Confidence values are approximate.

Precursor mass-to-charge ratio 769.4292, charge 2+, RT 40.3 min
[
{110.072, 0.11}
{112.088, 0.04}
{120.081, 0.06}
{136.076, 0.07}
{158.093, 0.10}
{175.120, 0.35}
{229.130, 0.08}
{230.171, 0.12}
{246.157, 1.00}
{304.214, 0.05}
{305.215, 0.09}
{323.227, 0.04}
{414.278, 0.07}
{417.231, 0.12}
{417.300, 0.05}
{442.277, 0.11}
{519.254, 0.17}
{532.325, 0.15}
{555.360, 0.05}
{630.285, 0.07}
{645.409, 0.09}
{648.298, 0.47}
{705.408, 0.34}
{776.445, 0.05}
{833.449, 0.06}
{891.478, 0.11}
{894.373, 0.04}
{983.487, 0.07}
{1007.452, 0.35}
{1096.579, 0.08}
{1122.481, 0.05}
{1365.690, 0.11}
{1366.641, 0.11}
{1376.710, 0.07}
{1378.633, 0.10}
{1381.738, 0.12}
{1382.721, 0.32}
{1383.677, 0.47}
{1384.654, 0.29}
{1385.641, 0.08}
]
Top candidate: [TMTpro]-HLYDFVGNIR - probable, 90%
Elemental formula: C65[13C]7H109N17[15N]2O18
Monoisotopic mass: 1536.8374 Da
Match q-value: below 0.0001
Protein match: Phospholipid-transporting ATPase IA (Atp8a1, P70704)
Ion assignments:
[
{110.072, 0.11} = imm(H)
{112.088, 0.04} = imm(R-NH3)
{120.081, 0.06} = imm(F)
{136.076, 0.07} = imm(Y)
{158.093, 0.10} = y1-NH3
{175.120, 0.35} = y1
{229.130, 0.08} = unassigned
{230.171, 0.12} = unassigned
{246.157, 1.00} = unassigned
{304.214, 0.05} = unassigned
{305.215, 0.09} = tag ion
{323.227, 0.04} = unassigned
{414.278, 0.07} = a1
{417.231, 0.12} = unassigned
{417.300, 0.05} = unassigned
{442.277, 0.11} = b1
{519.254, 0.17} = unassigned
{532.325, 0.15} = unassigned
{555.360, 0.05} = b2
{630.285, 0.07} = unassigned
{645.409, 0.09} = unassigned
{648.298, 0.47} = unassigned
{705.408, 0.34} = y6
{776.445, 0.05} = unassigned
{833.449, 0.06} = b4
{891.478, 0.11} = unassigned
{894.373, 0.04} = unassigned
{983.487, 0.07} = y8
{1007.452, 0.35} = unassigned
{1096.579, 0.08} = y9
{1122.481, 0.05} = unassigned
{1365.690, 0.11} = unassigned
{1366.641, 0.11} = unassigned
{1376.710, 0.07} = unassigned
{1378.633, 0.10} = unassigned
{1381.738, 0.12} = unassigned
{1382.721, 0.32} = unassigned
{1383.677, 0.47} = unassigned
{1384.654, 0.29} = unassigned
{1385.641, 0.08} = unassigned
]
Further peaks fit a co-eluting peptide: [TMTpro]-LDLMDEGTDAR, charge 2, m/z 770.39; its peaks: 246.157 -> y2; 519.254 -> y5; 648.298 -> y6; 1007.452 -> y9; 1122.481 -> y10

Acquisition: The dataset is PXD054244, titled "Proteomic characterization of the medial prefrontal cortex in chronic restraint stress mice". The origin of the sample is Mus musculus. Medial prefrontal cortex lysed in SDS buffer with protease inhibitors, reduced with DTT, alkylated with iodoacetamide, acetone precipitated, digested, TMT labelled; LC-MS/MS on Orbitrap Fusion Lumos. Sample details: material: medial prefrontal cortex. Digest: trypsin. Data were collected on Orbitrap Fusion Lumos.